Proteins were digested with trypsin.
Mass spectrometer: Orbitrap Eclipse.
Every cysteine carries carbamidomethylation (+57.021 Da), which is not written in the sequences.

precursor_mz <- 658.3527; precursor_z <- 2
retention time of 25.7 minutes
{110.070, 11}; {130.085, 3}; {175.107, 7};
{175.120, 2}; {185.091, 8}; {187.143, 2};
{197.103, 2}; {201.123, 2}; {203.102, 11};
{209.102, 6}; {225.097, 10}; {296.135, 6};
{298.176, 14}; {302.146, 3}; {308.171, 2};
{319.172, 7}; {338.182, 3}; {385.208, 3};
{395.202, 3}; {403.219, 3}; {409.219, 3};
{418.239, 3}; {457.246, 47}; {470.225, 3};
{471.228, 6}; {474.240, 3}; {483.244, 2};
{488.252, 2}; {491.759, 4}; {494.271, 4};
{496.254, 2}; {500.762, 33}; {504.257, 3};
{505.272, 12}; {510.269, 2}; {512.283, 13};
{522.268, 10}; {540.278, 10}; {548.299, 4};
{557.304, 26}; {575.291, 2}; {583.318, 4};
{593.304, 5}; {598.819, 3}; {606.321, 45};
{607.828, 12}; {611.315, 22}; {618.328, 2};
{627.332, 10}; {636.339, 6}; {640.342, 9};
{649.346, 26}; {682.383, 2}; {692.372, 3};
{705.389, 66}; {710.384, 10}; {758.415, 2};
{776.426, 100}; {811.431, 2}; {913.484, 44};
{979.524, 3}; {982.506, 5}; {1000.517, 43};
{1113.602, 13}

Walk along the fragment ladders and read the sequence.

Precursor: m/z 658.3527; charge: 2+; neutral mass: 1314.691 Da.

The y series goes from the C-terminus, and its starting value is water plus a proton (19.018):
y1 175.120: +156.102 = R
y3 319.172: +144.052 = a gap that may be G + S (this step gives no order)
y4 418.239: +99.067 = V
y5 505.272: +87.033 = S
y6 606.321: +101.049 = T
y7 705.389: +99.068 = V
y8 776.426: +71.037 = A
y9 913.484: +137.058 = H
y10 1000.517: +87.033 = S
y11 1113.602: +113.085 = L/I
Spacing between the final y ion and MH+: 202.10 = a gap that may be A + M, or T + T (this step gives no order)

b series (read from the N-terminus; start 1.007, a proton):
b2 203.102: +202.095 = a gap that may be A + M, or T + T (this step gives no order)
b4 403.219: +200.117 = a gap that may be L/I + S, or T + V (this step gives no order)
b5 540.278: +137.059 = H
b6 611.315: +71.037 = A
b7 710.384: +99.069 = V
b8 811.431: +101.047 = T

Reading, N- to C-terminus: [gap 202.095]LSHAVTSV[gap 144.052]R (unresolved stretches are given as masses). Mass does not tell L from I, so L stands for either.

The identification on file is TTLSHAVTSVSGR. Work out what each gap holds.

202.095 Da is TT, whose residues add up to 202.095.
144.052 Da is SG, whose residues add up to 144.053.
The whole peptide comes to 1314.689 Da, against 1314.691 measured.

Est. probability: 0.99
Marked peaks: 175.12 is y1 +R, 319.17 is y3 +SG, 418.24 is y4 +V, 505.27 is y5 +S, 606.32 is y6 +T, 705.39 is y7 +V, 776.43 is y8 +A, 913.48 is y9 +H, 457.25 is y9²⁺, 1000.52 is y10 +S, 500.76 is y10²⁺, 1113.60 is y11 +L, 557.30 is y11²⁺, 607.83 is y12²⁺ +T, 203.10 is b2 +TT, 403.22 is b4 +LS, 540.28 is b5 +H, 611.32 is b6 +A, 710.38 is b7 +V, 811.43 is b8 +T, 302.15 is y3-NH3, 758.42 is y8-H2O, 982.51 is y10-H2O, 491.76 is y10-H2O²⁺, 548.30 is y11-H2O²⁺, 598.82 is y12-H2O²⁺, 185.09 is b2-H2O, 298.18 is b3-H2O, 385.21 is b4-H2O, 522.27 is b5-H2O, 593.30 is b6-H2O, 692.37 is b7-H2O, 979.52 is b10-H2O, 175.11 is a2, 512.28 is a5, 583.32 is a6, 682.38 is a7, 649.35 is precursor-H2O²⁺, 197.10 is SH-CO internal, 201.12 is LS internal, 209.10 is HA internal, 225.10 is SH internal, 296.14 is SHA internal, 308.17 is HAV internal, 338.18 is LSH internal, 395.20 is SHAV internal, 409.22 is LSHA internal, 110.07 is imm(H)